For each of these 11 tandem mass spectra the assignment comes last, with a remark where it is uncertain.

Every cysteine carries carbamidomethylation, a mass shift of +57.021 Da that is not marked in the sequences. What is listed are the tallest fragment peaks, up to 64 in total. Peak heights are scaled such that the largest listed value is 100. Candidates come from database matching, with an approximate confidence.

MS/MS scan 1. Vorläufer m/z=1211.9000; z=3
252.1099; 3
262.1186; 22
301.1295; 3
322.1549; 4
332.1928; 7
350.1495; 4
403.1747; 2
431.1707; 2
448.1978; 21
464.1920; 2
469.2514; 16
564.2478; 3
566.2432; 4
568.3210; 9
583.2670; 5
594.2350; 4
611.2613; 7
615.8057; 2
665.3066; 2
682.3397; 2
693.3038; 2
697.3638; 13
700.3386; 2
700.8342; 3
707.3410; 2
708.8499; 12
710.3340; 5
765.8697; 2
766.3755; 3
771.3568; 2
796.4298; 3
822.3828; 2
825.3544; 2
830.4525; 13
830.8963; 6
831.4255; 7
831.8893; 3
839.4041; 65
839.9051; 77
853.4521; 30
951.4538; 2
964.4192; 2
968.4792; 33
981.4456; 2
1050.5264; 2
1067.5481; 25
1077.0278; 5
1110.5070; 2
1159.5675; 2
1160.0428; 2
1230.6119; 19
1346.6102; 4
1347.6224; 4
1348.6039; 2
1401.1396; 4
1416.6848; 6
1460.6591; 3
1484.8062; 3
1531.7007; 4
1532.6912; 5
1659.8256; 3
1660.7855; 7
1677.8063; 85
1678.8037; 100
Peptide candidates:
- [+43.0058]-EVTCVVVDVSQEDPEVQFNWYVDGVEVHNAK, 0.90
Calculated monoisotopic mass: 3632.6729 Da
Peak labels: 332.1928 (y3), 469.2514 (y4), 568.3210 (y5), 697.3638 (y6), 796.4298 (y7), 853.4521 (y8), 968.4792 (y9), 1067.5481 (y10), 1230.6119 (y11), 615.8057 (y11^2), 1416.6848 (y12), 708.8499 (y12^2), 765.8697 (y13^2), 1677.8063 (y14), 839.4041 (y14^2), 951.4538 (y9-NH3), 1050.5264 (y10-NH3), 700.3386 (y12-NH3^2), 1660.7855 (y14-NH3), 830.8963 (y14-NH3^2), 252.1099 (HN internal), 262.1186 (FN internal), 301.1295 (NW internal), 322.1549 (WY-CO internal), 350.1495 (WY internal), 448.1978 (FNW internal), 464.1920 (NWY internal), 564.2478 (WYVD internal), 611.2613 (FNWY internal), 700.8342 (y12-NH3^2 isotope), 766.3755 (y13^2 isotope), 839.9051 (y14^2 isotope), 1678.8037 (y14 isotope)

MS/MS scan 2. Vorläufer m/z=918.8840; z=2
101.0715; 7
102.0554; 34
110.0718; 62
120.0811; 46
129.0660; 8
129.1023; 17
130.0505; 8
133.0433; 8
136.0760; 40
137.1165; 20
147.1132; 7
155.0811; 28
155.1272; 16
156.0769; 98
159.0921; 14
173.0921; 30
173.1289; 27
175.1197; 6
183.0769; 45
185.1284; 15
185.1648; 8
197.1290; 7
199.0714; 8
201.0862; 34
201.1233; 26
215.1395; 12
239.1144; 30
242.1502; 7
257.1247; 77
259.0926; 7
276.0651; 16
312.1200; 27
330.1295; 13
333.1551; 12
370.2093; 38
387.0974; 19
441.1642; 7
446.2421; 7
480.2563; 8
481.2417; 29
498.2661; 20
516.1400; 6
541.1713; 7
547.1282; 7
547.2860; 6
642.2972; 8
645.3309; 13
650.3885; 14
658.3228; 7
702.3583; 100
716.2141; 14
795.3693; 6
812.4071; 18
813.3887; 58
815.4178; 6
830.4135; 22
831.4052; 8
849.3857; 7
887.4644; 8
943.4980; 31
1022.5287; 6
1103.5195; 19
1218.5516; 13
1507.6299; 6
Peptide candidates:
- [+42.0106]-EASECDCLQGFQLTH, 0.50
- [+42.0106]-EAESCDCLQGFQLTH, 0.25
The order of two neighbouring residues is in doubt.
Peak labels (first sequence): 156.0769 (y1), 257.1247 (y2), 370.2093 (y3), 498.2661 (y4), 645.3309 (y5), 702.3583 (y6), 830.4135 (y7), 943.4980 (y8), 1103.5195 (y9), 1218.5516 (y10), 1507.6299 (y12), 330.1295 (b3), 239.1144 (y2-H2O), 480.2563 (y4-H2O), 481.2417 (y4-NH3), 812.4071 (y7-H2O), 813.3887 (y7-NH3), 312.1200 (b3-H2O), 441.1642 (b4-H2O), 716.2141 (b6-H2O), 197.1290 (LT-H2O internal), 215.1395 (LT internal), 242.1502 (LQ internal), 276.0651 (CD internal), 333.1551 (QGF internal), 446.2421 (LQGF internal), 101.0715 (imm Q), 102.0554 (imm E), 110.0718 (imm H), 120.0811 (imm F), 133.0433 (imm C(cam))

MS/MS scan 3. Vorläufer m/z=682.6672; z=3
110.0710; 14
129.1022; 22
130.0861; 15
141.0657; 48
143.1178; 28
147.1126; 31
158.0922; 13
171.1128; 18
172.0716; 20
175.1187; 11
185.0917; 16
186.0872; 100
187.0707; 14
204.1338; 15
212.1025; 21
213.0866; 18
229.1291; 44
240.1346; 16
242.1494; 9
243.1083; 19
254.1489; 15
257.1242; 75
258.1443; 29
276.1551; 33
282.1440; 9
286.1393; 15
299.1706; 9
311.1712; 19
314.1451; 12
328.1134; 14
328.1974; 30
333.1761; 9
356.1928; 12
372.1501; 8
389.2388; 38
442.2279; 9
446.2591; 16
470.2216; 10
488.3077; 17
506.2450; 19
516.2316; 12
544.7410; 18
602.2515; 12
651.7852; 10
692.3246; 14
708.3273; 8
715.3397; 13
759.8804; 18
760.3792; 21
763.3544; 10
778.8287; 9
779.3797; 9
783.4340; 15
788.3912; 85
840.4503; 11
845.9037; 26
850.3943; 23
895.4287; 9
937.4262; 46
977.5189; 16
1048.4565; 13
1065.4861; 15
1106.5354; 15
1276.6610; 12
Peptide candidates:
- GGAAVDPDSGLEHSAHVLEKG, 0.99
Calculated monoisotopic mass: 2044.9814 Da
Peak labels: 204.1338 (y2), 333.1761 (y3), 446.2591 (y4), 840.4503 (y8), 977.5189 (y9), 1276.6610 (y12), 788.3912 (y15^2), 845.9037 (y16^2), 186.0872 (b3), 257.1242 (b4), 356.1928 (b5), 779.3797 (y15-H2O^2), 158.0922 (a3), 229.1291 (a4), 328.1974 (a5), 240.1346 (SGL-H2O internal), 242.1494 (AAV internal), 258.1443 (SGL internal), 286.1393 (AVD internal), 299.1706 (GAAV internal), 328.1134 (DPD internal), 470.2216 (PDSGL internal), 110.0710 (imm H)

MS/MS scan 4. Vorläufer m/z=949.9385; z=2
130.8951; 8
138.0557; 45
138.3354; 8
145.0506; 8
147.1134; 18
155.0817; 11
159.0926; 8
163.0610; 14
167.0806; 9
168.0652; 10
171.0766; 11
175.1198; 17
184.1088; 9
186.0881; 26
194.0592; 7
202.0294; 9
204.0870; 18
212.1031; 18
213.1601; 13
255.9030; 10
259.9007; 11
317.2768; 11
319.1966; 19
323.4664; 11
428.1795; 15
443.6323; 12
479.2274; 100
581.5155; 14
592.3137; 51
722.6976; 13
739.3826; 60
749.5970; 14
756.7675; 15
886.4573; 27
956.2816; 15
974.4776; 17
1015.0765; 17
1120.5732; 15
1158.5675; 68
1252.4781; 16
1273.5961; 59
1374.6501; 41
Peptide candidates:
- ANAGPNTN[+0.9840]GSQFFICTAK, 0.99
Calculated monoisotopic mass: 1897.8629 Da
Peak labels: 147.1134 (y1), 319.1966 (y3), 479.2274 (y4), 592.3137 (y5), 739.3826 (y6), 886.4573 (y7), 1158.5675 (y10), 1273.5961 (y11), 1374.6501 (y12), 186.0881 (b2), 155.0817 (GP internal), 184.1088 (PN-CO internal), 212.1031 (PN internal), 428.1795 (PNTN[+0.9840] internal)

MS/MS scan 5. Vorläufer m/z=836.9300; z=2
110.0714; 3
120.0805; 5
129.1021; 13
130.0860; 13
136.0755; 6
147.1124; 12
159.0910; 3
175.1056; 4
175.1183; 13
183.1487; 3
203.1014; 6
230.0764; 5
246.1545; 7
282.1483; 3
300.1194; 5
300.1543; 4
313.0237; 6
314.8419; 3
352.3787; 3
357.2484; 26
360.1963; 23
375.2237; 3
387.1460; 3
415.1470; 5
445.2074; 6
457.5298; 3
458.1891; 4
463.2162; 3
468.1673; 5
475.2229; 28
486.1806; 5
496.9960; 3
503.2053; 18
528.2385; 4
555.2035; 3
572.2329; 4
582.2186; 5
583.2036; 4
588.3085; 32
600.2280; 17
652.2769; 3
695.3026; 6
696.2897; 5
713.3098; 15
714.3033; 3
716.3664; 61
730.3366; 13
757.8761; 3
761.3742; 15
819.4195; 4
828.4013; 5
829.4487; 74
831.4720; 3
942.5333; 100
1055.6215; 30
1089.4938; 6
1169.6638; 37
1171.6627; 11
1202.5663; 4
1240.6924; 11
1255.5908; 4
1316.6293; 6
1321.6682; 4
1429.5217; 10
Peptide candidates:
- TTDNANILLQIDNAR as its M+1 isotope, 0.85
Calculated monoisotopic mass: 1670.8588 Da
Peak labels: 175.1183 (y1), 246.1545 (y2), 360.1963 (y3), 475.2229 (y4), 588.3085 (y5), 716.3664 (y6), 829.4487 (y7), 942.5333 (y8), 1055.6215 (y9), 1169.6638 (y10), 1240.6924 (y11), 203.1014 (b2), 503.2053 (b5), 730.3366 (b7), 300.1194 (b3-H2O), 415.1470 (b4-NH3), 486.1806 (b5-NH3), 600.2280 (b6-NH3), 713.3098 (b7-NH3), 175.1056 (a2), 230.0764 (DN internal)

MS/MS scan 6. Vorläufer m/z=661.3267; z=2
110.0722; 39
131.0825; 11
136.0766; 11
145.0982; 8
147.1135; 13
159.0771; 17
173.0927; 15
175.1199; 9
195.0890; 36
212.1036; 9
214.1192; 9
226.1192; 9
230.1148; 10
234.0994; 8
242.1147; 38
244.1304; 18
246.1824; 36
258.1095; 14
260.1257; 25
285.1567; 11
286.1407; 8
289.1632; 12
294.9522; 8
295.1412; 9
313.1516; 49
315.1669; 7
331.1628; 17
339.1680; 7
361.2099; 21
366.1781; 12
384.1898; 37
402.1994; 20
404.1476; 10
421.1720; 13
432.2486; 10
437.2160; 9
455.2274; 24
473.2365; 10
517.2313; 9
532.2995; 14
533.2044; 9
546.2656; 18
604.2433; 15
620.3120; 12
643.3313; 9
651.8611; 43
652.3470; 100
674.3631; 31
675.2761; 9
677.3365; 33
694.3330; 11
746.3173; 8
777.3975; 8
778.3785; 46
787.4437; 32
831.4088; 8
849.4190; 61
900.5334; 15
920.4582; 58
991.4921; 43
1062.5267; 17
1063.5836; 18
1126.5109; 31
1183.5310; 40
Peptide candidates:
- SATAAAATGGMAN[+0.9840]VK, 0.99
Calculated monoisotopic mass: 1320.6344 Da
Peak labels: 147.1135 (y1), 246.1824 (y2), 361.2099 (y3), 432.2486 (y4), 620.3120 (y6), 677.3365 (y7), 339.1680 (y7^2), 778.3785 (y8), 849.4190 (y9), 920.4582 (y10), 991.4921 (y11), 1062.5267 (y12), 159.0771 (b2), 260.1257 (b3), 331.1628 (b4), 402.1994 (b5), 473.2365 (b6), 546.2656 (y5-NH3), 831.4088 (y9-H2O), 242.1147 (b3-H2O), 313.1516 (b4-H2O), 384.1898 (b5-H2O), 455.2274 (b6-H2O), 131.0825 (a2), 145.0982 (AT-CO internal), 173.0927 (AT internal), 212.1036 (ATG-H2O internal), 214.1192 (AAA internal), 226.1192 (ATA-H2O internal), 230.1148 (ATG internal), 244.1304 (ATA internal), 285.1567 (AAAA internal), 286.1407 (AN[+0.9840]V internal), 315.1669 (ATAA internal)

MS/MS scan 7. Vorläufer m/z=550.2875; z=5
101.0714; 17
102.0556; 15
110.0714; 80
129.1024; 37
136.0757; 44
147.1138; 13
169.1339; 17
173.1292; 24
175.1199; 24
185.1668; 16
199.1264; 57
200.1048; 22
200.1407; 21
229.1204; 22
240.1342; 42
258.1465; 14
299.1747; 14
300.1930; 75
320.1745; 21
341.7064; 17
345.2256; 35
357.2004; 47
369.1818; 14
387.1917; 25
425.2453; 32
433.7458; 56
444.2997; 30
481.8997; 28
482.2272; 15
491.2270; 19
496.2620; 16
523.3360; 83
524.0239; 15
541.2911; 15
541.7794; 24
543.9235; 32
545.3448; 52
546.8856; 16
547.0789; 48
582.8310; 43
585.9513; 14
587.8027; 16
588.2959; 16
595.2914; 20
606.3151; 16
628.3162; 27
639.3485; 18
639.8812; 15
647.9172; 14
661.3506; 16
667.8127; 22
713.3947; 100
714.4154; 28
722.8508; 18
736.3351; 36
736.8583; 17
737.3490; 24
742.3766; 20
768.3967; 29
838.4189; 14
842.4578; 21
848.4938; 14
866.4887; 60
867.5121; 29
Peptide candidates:
- [+42.0106]-RKPVDEYKDCHLAQVPSHTVVAR, 0.90
Calculated monoisotopic mass: 2746.3973 Da
Peak labels: 175.1199 (y1), 345.2256 (y3), 444.2997 (y4), 545.3448 (y5), 341.7064 (y6^2), 866.4887 (y8), 433.7458 (y8^2), 582.8310 (y11^2), 742.3766 (y19^3), 523.3360 (b4), 848.4938 (y8-H2O), 546.8856 (precursor-NH3^5), 299.1747 (AQV internal), 300.1930 (TVV internal), 101.0714 (imm Q), 102.0556 (imm E), 110.0714 (imm H), 136.0757 (imm Y)

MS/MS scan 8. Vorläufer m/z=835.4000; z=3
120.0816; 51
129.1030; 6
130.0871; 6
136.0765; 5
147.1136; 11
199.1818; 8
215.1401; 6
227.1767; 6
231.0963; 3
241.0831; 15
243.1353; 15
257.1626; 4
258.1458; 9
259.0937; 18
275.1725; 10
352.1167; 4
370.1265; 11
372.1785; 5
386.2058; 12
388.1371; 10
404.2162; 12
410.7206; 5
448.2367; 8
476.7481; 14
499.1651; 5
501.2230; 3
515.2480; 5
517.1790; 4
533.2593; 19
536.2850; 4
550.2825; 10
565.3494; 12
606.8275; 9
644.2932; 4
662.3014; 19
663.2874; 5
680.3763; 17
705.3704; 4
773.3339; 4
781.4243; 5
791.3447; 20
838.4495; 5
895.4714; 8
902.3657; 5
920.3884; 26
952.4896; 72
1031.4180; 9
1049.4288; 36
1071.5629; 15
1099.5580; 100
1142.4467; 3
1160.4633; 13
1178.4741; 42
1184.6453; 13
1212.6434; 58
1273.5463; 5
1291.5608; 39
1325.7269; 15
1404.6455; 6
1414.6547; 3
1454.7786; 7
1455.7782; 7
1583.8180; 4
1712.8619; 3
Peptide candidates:
- [+43.0058]-APKIIDTGGGFILEEEEEEEQK, 0.80
- APK[+43.0058]IIDTGGGFILEEEEEEEQK, 0.05
The doubt is over which residue is modified.
Peak labels (first sequence): 147.1136 (y1), 275.1725 (y2), 404.2162 (y3), 533.2593 (y4), 662.3014 (y5), 791.3447 (y6), 920.3884 (y7), 1049.4288 (y8), 1178.4741 (y9), 1291.5608 (y10), 1404.6455 (y11), 1455.7782 (b14), 129.1030 (y1-H2O), 130.0871 (y1-NH3), 257.1626 (y2-H2O), 258.1458 (y2-NH3), 386.2058 (y3-H2O), 515.2480 (y4-H2O), 644.2932 (y5-H2O), 773.3339 (y6-H2O), 1031.4180 (y8-H2O), 1160.4633 (y9-H2O), 1273.5463 (y10-H2O), 199.1818 (II-CO internal), 215.1401 (LE-CO internal), 227.1767 (II internal), 231.0963 (EE-CO internal), 241.0831 (EE-H2O internal), 243.1353 (LE internal), 259.0937 (EE internal), 370.1265 (EEE-H2O internal), 372.1785 (LEE internal), 388.1371 (EEE internal), 501.2230 (LEEE internal), 517.1790 (EEEE internal), 120.0816 (imm F)

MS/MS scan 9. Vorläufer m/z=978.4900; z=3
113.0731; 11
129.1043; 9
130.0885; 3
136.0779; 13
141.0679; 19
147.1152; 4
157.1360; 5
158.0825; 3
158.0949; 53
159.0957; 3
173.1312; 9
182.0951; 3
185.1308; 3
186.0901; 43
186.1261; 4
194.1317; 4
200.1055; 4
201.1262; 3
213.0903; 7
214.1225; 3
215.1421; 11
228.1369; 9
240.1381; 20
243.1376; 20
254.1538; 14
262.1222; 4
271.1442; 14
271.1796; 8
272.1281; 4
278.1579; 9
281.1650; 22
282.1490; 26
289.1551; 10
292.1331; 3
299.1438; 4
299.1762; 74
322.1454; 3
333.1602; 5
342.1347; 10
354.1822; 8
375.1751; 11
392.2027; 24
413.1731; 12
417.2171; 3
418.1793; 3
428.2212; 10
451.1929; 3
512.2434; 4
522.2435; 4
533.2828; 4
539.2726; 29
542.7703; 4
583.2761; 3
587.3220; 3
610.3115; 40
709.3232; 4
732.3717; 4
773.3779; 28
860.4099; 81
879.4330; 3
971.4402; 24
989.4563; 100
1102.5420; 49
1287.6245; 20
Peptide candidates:
- KAEDEKQ[+0.9840]RDKVSSKNSLESYAFNMK, 0.45
- KAEDEKQRDKVSSKN[+0.9840]SLESYAFNMK, 0.30
- KAEDEKQRDKVSSKNSLESYAFNMK as its M+1 isotope, 0.10
Peak labels (first sequence): 147.1152 (y1), 278.1579 (y2), 392.2027 (y3), 539.2726 (y4), 610.3115 (y5), 773.3779 (y6), 860.4099 (y7), 989.4563 (y8), 1102.5420 (y9), 129.1043 (y1-H2O), 130.0885 (y1-NH3), 375.1751 (y3-NH3), 522.2435 (y4-NH3), 971.4402 (y8-H2O), 542.7703 (y9-H2O^2), 173.1312 (SL-CO internal), 201.1262 (SL internal), 215.1421 (LE-CO internal), 243.1376 (LE internal), 262.1222 (FN internal), 322.1454 (SYA internal), 333.1602 (AFN internal), 417.2171 (SSKN internal), 451.1929 (ESYA internal), 136.0779 (imm Y)

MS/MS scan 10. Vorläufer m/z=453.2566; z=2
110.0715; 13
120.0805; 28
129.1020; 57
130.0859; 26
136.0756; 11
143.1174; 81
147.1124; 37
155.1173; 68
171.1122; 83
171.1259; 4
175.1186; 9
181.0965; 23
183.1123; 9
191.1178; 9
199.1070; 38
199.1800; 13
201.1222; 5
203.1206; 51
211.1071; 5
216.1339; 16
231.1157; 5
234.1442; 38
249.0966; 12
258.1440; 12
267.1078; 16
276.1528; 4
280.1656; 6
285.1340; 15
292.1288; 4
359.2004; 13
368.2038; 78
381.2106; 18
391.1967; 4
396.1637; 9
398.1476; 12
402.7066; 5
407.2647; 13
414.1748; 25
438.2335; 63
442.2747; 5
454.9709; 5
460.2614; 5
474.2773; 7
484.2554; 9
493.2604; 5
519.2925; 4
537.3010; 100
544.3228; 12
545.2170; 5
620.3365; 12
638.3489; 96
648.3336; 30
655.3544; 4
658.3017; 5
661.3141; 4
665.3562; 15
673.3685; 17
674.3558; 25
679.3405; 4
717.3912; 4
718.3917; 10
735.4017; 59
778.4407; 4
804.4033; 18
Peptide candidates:
- VAPTVGFSK, 0.99
Calculated monoisotopic mass: 904.5018 Da
Peak labels: 147.1124 (y1), 234.1442 (y2), 381.2106 (y3), 438.2335 (y4), 537.3010 (y5), 638.3489 (y6), 735.4017 (y7), 368.2038 (y7^2), 171.1122 (b2), 129.1020 (y1-H2O), 130.0859 (y1-NH3), 216.1339 (y2-H2O), 211.1071 (y4-NH3^2), 519.2925 (y5-H2O), 620.3365 (y6-H2O), 717.3912 (y7-H2O), 359.2004 (y7-H2O^2), 143.1174 (a2), 181.0965 (PT-H2O internal), 183.1123 (TV-H2O internal), 199.1070 (PT internal), 201.1222 (TV internal), 258.1440 (TVG internal), 292.1288 (GFS internal), 391.1967 (VGFS internal), 120.0805 (imm F)

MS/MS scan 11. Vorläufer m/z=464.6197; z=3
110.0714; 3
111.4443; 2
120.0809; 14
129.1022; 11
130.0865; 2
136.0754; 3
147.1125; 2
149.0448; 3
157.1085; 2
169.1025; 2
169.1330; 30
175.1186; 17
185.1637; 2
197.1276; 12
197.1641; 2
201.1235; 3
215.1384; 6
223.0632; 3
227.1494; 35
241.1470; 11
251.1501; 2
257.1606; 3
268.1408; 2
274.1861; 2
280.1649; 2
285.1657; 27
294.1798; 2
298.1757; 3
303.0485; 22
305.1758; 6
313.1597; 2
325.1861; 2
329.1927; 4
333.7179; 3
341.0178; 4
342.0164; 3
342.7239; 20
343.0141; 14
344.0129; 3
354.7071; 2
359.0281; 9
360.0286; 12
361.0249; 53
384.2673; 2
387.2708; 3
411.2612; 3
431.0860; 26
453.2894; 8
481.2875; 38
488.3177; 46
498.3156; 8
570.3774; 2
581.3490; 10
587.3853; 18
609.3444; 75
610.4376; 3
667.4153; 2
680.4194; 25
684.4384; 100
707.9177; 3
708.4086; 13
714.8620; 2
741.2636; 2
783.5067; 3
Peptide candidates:
- RQPVQVPVTLVR, 0.99
Calculated monoisotopic mass: 1390.8409 Da
Peak labels: 175.1186 (y1), 274.1861 (y2), 387.2708 (y3), 488.3177 (y4), 587.3853 (y5), 684.4384 (y6), 342.7239 (y6^2), 783.5067 (y7), 285.1657 (b2), 481.2875 (b4), 241.1470 (b4^2), 609.3444 (b5), 305.1758 (b5^2), 708.4086 (b6), 354.7071 (b6^2), 157.1085 (y1-H2O), 257.1606 (y2-NH3), 667.4153 (y6-NH3), 333.7179 (y6-H2O^2), 268.1408 (b2-NH3), 453.2894 (a4), 581.3490 (a5), 680.4194 (a6), 169.1330 (PV-CO internal), 197.1276 (PV internal), 201.1235 (VT internal), 215.1384 (TL internal), 280.1649 (PVT-H2O internal), 298.1757 (PVT internal), 325.1861 (QPV internal), 411.2612 (PVTL internal)

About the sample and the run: Sample species: Homo sapiens. The experiment used HCD for fragmentation.